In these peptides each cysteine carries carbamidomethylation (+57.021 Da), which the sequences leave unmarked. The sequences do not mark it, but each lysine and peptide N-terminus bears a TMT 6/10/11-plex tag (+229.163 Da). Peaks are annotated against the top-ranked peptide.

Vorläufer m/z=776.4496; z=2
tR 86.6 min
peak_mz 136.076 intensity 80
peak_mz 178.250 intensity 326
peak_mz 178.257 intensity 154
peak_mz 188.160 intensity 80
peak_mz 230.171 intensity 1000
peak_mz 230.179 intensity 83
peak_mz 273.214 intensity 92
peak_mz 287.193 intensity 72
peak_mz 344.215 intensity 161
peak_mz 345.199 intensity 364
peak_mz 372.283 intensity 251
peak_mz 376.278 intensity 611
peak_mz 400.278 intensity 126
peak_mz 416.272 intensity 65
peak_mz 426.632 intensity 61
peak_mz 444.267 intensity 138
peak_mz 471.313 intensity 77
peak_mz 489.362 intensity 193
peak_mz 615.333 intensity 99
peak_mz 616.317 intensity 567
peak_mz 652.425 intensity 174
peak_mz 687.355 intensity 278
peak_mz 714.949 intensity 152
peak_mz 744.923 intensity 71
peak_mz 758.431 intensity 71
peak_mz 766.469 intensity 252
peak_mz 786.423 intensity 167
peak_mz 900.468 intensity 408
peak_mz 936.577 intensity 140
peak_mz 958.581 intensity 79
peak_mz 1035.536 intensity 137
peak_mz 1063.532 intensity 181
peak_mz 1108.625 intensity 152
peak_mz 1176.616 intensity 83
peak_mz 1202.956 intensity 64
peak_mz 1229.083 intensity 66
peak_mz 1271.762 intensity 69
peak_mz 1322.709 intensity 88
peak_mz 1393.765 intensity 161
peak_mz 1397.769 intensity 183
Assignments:
230.171	tag ion
376.278	y1
616.317	b4
900.468	b7
345.199	b1
687.355	b5
766.469	y4
489.362	y2
1063.532	b8
652.425	y3
786.423	b6
1108.625	y8
936.577	y6
444.267	b2
1035.536	a8
1176.616	b9
136.076	imm Y
758.431	a6
416.272	a2
Peptide: N(deam)VGDAVNYIK
Conf.: near certain
PTMs: deamidation on N1
Elemental formula: C64[13C]8H116N14[15N]2O21
Calculated monoisotopic mass: 1550.8710 Da
Intensity explained: 67%
Species: Desulfitobacterium hafniense
Order not fixed by the main ion series: G3-D4

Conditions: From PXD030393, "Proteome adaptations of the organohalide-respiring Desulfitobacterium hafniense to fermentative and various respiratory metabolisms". The sample is from Desulfitobacterium hafniense DCB-2. Sample details: strain: DCB-2; material: cells; extract: OFF-Gel peptide fraction; fraction: 06. Digestion protease: trypsin. Peptides were fragmented with HCD and the spectra were recorded on Orbitrap Fusion Lumos.